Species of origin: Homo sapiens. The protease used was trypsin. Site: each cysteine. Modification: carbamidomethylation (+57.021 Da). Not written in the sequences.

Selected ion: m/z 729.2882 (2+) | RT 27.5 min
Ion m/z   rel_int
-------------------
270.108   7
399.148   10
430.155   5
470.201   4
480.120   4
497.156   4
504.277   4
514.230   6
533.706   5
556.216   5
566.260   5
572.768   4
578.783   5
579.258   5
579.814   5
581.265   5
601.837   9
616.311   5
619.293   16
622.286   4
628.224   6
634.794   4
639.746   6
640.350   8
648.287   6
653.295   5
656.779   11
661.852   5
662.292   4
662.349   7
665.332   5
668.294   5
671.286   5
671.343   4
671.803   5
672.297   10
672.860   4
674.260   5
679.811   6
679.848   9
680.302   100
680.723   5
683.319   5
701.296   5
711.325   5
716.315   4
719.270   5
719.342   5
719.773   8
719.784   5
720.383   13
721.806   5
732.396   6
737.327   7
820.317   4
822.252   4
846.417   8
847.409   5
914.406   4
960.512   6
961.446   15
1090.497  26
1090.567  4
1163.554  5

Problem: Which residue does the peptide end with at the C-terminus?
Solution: That is lysine (K).

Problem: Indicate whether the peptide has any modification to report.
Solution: Yes. Reportable: phosphorylation on S1.

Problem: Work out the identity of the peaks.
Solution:
619.293 → y5
846.417 → y7 +NL
961.446 → y8 +D
1090.497 → y9 +E
581.265 → y10^2 +A
270.108 → b3-98
399.148 → b4-98
628.224 → b6-98
822.252 → b7-17
680.302 → precursor-98^2
430.155 → int. AEDN

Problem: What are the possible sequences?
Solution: S[+79.9663]EAEDNLDDLEK
Match probability: 0.99